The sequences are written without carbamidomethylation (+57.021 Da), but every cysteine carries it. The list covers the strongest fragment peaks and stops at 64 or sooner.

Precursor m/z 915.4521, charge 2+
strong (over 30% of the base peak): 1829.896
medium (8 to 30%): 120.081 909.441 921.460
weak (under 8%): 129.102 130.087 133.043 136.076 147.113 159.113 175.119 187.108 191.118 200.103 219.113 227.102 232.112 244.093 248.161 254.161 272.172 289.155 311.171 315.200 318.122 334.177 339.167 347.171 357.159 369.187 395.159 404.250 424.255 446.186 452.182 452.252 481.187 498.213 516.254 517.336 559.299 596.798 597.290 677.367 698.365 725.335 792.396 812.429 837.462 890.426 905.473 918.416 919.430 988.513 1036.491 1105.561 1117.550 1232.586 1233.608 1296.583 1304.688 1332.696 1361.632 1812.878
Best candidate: [Gln->pyro-Glu]-QNLIGERDPVQVYCR
Confidence: secure, 99%
Next best: none
Molecular formula: C78H124N24O25S | Mass error: +0.3 ppm | Matched intensity: 60% | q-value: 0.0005 | Residues the ladder does not order: Q1-L3, G5-E6, P9-V10, Y13-C14
Peak identities: 175.12 = y1; 498.21 = y3; 597.29 = y4; 725.34 = y5; 921.46 = y7; 1036.49 = y8; 596.80 = y9++; 339.17 = b3; 452.25 = b4; 909.44 = b8; 1105.56 = b10; 1233.61 = b11; 1332.70 = b12; 318.12 = y2-NH3; 481.19 = y3-NH3; 1361.63 = y11-NH3; 311.17 = a3; 424.26 = a4; 1304.69 = a12; 1829.90 = precursor; 369.19 = int. RDP; 133.04 = imm(C(cam)); 136.08 = imm(Y)

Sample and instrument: The study's record names Spodoptera frugiperda and Trichoplusia ni. The protein sample was treated with trypsin for digestion. The peak lists were processed by MaxQuant, which moves fragments of known charge to their 1+ m/z.